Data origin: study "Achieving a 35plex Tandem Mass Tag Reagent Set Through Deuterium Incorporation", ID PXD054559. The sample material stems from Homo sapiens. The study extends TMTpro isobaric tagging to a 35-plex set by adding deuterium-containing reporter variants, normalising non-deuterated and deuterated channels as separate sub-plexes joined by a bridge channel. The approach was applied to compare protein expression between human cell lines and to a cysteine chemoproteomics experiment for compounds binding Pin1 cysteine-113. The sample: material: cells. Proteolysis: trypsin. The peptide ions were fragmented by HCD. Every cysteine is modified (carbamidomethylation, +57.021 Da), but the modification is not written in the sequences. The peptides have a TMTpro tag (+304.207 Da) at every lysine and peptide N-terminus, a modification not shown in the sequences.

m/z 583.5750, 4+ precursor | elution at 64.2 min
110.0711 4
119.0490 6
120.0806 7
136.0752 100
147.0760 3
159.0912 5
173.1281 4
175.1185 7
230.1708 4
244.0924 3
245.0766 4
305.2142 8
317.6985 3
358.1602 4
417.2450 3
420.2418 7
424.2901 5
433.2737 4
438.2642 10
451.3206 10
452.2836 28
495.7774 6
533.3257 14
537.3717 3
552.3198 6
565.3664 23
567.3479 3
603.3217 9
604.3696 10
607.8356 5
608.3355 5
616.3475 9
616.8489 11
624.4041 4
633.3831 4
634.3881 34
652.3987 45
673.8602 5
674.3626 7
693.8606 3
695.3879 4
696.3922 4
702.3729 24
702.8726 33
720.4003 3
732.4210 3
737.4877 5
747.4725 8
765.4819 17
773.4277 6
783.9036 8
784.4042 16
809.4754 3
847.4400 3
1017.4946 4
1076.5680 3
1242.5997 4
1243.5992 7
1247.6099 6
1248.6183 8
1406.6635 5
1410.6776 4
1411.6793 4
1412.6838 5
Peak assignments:
mz,ion
110.0711,Imm-H
120.0806,Imm-F
136.0752,Imm-Y
244.0924,internal-DQ
305.2142,cleaved tag
424.2901,a1
438.2642,y4^2
451.3206,y1
452.2836,b1
495.7774,y5^2
537.3717,a2
552.3198,y6^2
565.3664,b2
607.8356,y7-NH3^2
608.3355,y7-NH3^2 iso1
616.3475,y7^2
616.8489,y7^2 iso1
624.4041,a3
634.3881,b3-H2O
652.3987,b3
673.8602,y8^2
674.3626,y8^2 iso1
693.8606,y9-NH3^2
702.3729,y9^2
702.8726,y9^2 iso1
737.4877,a4
747.4725,b4-H2O
765.4819,b4
783.9036,y10^2
Suggested sequence: FLSLYGDQIDMHRK
Estimated probability: 99%
Modifications: only the fixed ones
Explained intensity: 70%
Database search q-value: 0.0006
Source protein: Isochorismatase domain-containing protein 1 (ISOC1, Q96CN7)
Position in protein: 54-67
Taxon: Homo sapiens